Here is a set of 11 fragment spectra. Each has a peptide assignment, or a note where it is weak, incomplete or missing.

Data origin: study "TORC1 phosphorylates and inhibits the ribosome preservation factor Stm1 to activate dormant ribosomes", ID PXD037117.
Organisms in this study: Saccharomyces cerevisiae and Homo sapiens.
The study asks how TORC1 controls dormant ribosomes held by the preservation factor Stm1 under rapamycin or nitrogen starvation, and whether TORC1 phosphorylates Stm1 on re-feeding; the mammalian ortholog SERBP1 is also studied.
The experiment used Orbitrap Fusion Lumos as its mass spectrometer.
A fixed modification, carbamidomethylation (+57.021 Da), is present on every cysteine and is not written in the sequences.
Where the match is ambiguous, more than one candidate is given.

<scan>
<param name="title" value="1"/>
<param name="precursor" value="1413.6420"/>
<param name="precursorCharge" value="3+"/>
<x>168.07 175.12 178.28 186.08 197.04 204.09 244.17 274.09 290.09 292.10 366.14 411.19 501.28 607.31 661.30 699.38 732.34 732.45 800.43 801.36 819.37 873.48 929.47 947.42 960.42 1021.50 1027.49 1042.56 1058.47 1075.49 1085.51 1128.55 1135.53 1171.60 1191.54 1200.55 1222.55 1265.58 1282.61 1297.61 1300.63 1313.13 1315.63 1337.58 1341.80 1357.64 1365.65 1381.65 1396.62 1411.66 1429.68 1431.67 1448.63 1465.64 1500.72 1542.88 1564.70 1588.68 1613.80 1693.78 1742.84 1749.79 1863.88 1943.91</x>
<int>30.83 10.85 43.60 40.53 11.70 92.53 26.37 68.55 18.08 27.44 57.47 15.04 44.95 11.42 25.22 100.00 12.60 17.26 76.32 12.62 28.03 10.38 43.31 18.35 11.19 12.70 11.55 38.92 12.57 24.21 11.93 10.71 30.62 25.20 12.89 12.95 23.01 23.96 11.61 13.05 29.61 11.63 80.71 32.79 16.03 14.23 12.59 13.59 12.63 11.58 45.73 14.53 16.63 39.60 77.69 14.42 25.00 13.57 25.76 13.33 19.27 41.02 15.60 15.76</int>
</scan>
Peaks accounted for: nothing assigned
Best candidate: not identified

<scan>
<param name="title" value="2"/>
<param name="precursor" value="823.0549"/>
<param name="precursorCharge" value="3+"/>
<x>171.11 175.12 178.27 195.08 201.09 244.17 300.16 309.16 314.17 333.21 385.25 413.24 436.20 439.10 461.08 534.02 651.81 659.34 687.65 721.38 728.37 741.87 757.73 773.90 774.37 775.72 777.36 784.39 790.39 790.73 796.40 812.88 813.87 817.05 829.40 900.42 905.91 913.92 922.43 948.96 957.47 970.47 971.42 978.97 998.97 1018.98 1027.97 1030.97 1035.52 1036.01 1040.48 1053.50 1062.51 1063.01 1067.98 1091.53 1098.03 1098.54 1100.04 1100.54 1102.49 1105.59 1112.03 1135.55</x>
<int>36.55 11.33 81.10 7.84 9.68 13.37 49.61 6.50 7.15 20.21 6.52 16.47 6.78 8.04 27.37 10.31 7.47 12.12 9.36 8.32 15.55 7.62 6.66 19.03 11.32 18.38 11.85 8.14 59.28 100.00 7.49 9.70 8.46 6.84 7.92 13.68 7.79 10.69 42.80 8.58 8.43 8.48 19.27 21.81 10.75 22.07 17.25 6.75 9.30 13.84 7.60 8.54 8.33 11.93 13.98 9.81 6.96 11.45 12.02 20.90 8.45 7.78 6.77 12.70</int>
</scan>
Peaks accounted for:
m/z 333.21: y3+
m/z 659.34: y7+
m/z 777.36: y14++
m/z 971.42: y18++
m/z 1027.97: y19++
m/z 171.11: b2+
m/z 300.16: b3+
m/z 413.24: b4+
m/z 1067.98: b20++
m/z 728.37: y14-H3PO4++
m/z 829.40: y16-H3PO4++
m/z 922.43: y18-H3PO4++
m/z 978.97: y19-H3PO4++
m/z 1035.52: y20-H3PO4++
m/z 1100.04: y21-H3PO4++
m/z 1135.55: y22-H3PO4++
m/z 1018.98: b20-H3PO4++
m/z 1062.51: b21-H3PO4++
m/z 1102.49: b21-H2O++
m/z 385.25: a4+
m/z 790.39: p-H3PO4+++
m/z 817.05: p-H2O+++
m/z 201.09: int AE
m/z 314.17: int AEL
m/z 790.73: p-H3PO4+++ isotope
m/z 1036.01: y20-H3PO4++ isotope
m/z 1063.01: b21-H3PO4++ isotope
m/z 1100.54: y21-H3PO4++ isotope
Best candidate: VAELLGESDGRRTS(ph)QEGPGDSVK, 70%; or VAELLGESDGRRT(ph)SQEGPGDSVK, 30%
The peaks do not settle the modification site.

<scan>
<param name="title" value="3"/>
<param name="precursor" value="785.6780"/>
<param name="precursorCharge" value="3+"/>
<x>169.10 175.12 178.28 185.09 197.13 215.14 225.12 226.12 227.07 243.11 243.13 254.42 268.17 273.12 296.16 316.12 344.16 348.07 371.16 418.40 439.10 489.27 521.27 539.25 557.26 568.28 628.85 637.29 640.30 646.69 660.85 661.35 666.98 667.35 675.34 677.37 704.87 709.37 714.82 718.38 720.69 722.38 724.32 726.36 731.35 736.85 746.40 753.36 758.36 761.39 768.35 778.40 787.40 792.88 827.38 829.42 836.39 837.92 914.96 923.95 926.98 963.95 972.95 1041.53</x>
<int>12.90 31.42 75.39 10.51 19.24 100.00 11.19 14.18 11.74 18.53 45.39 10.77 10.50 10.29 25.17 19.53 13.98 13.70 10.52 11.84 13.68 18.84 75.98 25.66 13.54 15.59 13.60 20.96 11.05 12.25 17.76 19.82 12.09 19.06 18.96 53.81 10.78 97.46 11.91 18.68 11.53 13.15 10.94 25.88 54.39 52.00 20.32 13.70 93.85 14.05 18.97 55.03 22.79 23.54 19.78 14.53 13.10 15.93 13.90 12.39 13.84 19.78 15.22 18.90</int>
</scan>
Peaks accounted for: nothing assigned
Best candidate: unassigned

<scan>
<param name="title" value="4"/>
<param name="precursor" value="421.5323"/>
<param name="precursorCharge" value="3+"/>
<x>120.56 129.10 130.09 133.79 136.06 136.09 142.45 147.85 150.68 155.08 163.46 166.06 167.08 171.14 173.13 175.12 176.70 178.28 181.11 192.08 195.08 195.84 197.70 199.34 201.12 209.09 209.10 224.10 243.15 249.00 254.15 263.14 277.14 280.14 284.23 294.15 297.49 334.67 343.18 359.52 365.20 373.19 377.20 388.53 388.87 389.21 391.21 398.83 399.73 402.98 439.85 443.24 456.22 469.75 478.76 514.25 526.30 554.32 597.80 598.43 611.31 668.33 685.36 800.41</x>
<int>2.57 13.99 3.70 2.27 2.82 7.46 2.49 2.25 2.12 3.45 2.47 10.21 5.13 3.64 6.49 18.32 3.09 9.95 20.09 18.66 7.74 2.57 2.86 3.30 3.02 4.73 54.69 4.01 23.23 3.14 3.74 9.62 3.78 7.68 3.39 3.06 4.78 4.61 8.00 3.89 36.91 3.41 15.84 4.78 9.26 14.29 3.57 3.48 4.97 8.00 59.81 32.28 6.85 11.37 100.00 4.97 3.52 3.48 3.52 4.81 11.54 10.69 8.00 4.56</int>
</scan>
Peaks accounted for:
m/z 175.12: y1+
m/z 243.15: y4++
m/z 209.10: b2+
m/z 280.14: b3+
m/z 554.32: y5-H3PO4+
m/z 685.36: y6-H3PO4+
m/z 343.18: y6-H3PO4++
m/z 399.73: y7-H3PO4++
m/z 443.24: y8-H3PO4++
m/z 478.76: y9-H3PO4++
m/z 181.11: a2+
m/z 388.87: p-H3PO4+++
m/z 155.08: int PG
m/z 173.13: int SL-CO
m/z 201.12: int SL
Best candidate: AHASLMS(ph)PGRR, 99%
Precursor error: -0.0 ppm
Residues whose order the peaks leave open: A1-H2, S4-S7, P8-R10

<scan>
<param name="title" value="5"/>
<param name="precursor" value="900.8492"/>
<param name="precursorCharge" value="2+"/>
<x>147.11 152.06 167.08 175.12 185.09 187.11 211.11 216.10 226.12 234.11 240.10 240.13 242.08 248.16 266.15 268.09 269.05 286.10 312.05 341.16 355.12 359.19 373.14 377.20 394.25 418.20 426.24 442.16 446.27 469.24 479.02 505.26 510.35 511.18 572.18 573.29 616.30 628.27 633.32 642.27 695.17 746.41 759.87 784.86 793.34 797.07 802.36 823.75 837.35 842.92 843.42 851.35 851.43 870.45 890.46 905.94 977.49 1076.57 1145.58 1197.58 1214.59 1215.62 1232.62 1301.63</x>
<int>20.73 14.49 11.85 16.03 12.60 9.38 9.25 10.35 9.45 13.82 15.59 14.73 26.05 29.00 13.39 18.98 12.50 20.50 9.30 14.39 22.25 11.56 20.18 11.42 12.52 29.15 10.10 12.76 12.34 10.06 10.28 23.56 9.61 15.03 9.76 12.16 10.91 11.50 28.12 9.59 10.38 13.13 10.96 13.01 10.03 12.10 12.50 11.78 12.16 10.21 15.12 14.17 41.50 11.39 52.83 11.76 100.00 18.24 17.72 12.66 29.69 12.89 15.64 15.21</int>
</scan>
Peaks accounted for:
m/z 147.11: y1+
m/z 248.16: y2+
m/z 377.20: y3+
m/z 505.26: y4+
m/z 633.32: y5+
m/z 746.41: y6+
m/z 890.46: y8+
m/z 977.49: y9+
m/z 1076.57: y10+
m/z 269.05: b2+
m/z 359.19: y3-H2O+
m/z 616.30: y5-NH3+
m/z 1145.58: y11-H3PO4+
m/z 573.29: y11-H3PO4++
m/z 1232.62: y12-H3PO4+
m/z 286.10: b3-H3PO4+
m/z 373.14: b4-H3PO4+
Best candidate: ST(ph)DSSS(ph)VSGSLQQETK, 40%; or S(ph)TDSSS(ph)VSGSLQQETK, 30%; or STDS(ph)SS(ph)VSGSLQQETK, 10%; or S(ph)TDSS(ph)SVSGSLQQETK, 5%
The peaks do not settle the modification site.

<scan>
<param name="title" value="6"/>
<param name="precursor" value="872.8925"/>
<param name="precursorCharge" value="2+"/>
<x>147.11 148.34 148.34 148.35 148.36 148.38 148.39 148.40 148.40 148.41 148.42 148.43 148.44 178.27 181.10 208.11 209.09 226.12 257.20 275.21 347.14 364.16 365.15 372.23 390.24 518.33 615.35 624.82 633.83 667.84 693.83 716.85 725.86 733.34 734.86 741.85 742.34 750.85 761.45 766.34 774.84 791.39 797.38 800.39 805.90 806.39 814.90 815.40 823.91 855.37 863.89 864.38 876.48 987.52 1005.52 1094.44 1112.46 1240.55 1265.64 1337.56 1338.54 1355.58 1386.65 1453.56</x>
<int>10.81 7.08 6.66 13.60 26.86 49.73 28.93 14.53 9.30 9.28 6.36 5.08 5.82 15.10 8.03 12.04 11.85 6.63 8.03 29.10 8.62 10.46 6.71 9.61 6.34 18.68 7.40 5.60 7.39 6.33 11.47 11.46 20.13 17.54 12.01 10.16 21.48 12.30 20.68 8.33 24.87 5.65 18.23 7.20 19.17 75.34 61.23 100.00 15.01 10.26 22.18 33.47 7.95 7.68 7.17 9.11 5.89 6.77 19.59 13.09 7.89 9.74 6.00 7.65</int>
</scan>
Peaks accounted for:
m/z 147.11: y1+
m/z 275.21: y2+
m/z 390.24: y3+
m/z 518.33: y4+
m/z 761.45: y6+
m/z 876.48: y7+
m/z 1005.52: y8+
m/z 1265.64: y10+
m/z 226.12: b2+
m/z 257.20: y2-H2O+
m/z 372.23: y3-H2O+
m/z 615.35: y5-H2O+
m/z 987.52: y8-H2O+
m/z 667.84: y11-H3PO4++
m/z 208.11: b2-H2O+
m/z 209.09: b2-NH3+
m/z 1453.56: b12-NH3+
m/z 750.85: b13-H3PO4++
m/z 823.91: p-H3PO4++
m/z 863.89: p-H2O++
m/z 864.38: p-NH3++
Best candidate: QPSS(ph)PYEDKDKDKK, 90%; or QPS(ph)SPYEDKDKDKK, 5%
The peaks do not settle the modification site.
Precursor error: -0.7 ppm
Residues whose order the peaks leave open: Q1-P2, S3-S4, P5-Y6, K9-D10

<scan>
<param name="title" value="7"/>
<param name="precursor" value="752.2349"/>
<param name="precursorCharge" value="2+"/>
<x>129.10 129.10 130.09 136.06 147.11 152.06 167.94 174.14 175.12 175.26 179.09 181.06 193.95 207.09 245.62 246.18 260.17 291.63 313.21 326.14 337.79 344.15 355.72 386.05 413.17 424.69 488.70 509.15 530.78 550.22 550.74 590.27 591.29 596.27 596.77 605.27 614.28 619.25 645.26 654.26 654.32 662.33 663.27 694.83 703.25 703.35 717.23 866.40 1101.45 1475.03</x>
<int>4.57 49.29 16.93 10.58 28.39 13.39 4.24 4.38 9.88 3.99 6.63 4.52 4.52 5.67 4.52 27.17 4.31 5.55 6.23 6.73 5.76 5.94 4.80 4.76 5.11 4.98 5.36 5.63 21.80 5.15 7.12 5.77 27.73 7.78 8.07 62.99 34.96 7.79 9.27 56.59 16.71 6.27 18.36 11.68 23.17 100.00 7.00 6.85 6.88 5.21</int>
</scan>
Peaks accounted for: nothing assigned
Best candidate: no confident match

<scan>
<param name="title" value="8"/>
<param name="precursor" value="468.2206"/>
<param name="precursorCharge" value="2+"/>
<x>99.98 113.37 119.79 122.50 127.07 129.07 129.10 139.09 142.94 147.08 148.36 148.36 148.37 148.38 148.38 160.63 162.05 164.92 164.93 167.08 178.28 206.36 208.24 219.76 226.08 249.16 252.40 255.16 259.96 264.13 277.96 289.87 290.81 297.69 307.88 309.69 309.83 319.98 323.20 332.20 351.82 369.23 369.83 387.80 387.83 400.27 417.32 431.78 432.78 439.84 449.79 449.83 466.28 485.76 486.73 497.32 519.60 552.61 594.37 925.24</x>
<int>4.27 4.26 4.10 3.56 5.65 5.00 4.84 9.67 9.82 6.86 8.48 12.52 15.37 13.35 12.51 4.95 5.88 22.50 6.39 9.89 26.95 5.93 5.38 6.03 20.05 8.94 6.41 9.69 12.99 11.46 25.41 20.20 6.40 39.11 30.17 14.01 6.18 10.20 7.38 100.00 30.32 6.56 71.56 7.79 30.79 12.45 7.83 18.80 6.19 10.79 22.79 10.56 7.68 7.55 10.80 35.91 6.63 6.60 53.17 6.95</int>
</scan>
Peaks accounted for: nothing assigned
Best candidate: not identified

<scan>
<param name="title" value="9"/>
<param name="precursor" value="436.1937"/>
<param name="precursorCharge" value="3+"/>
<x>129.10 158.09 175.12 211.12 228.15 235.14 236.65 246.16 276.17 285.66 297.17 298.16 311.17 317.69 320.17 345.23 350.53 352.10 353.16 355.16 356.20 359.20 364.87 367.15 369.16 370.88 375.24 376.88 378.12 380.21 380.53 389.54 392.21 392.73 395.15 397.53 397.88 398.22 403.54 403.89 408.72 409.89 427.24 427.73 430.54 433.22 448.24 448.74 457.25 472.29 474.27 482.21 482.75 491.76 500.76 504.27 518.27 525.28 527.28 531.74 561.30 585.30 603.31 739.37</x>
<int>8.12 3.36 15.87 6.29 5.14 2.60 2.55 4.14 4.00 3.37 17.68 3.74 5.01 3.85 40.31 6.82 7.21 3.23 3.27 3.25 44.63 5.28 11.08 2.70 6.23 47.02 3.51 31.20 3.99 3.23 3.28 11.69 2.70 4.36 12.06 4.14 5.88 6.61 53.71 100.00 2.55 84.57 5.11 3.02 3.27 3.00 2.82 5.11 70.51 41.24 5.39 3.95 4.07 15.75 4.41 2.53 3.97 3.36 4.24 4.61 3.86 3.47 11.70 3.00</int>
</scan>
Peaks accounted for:
m/z 175.12: y1+
m/z 276.17: y2+
m/z 375.24: y3+
m/z 472.29: y4+
m/z 236.65: y4++
m/z 380.53: y9+++
m/z 158.09: y1-NH3+
m/z 235.14: b4-H3PO4++
m/z 285.66: b5-H3PO4++
m/z 369.16: b6-H3PO4++
m/z 403.54: p-H3PO4+++
Best candidate: S(ph)RSRTS(ph)PVTR, 45%; or SRS(ph)RTS(ph)PVTR, 40%; or SRSRT(ph)S(ph)PVTR, 10%
The peaks do not settle the modification site.

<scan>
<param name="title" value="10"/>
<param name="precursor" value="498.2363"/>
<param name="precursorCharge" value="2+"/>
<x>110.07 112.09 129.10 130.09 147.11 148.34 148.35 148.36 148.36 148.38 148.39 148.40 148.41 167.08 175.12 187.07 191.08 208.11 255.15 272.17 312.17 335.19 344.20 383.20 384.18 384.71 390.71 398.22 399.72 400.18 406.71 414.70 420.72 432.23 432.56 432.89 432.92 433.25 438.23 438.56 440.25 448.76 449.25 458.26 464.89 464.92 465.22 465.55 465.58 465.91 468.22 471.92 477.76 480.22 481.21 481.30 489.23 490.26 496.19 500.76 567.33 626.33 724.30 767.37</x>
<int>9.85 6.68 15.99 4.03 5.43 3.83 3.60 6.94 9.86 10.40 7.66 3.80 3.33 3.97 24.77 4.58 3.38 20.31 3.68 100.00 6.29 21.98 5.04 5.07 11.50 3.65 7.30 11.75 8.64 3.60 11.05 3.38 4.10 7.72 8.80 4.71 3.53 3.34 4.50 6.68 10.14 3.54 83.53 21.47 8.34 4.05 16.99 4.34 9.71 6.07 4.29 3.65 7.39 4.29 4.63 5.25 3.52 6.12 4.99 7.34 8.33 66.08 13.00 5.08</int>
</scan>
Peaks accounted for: nothing assigned
Best candidate: unassigned

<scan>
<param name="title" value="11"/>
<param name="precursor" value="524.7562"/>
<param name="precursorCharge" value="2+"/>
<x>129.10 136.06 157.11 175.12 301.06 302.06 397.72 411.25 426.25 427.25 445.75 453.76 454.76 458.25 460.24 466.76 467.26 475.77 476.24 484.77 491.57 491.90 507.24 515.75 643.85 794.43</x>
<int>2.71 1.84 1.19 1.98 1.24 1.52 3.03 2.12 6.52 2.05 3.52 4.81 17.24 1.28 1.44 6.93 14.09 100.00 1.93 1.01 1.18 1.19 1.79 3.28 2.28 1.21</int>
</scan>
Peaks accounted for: nothing assigned
Best candidate: not identified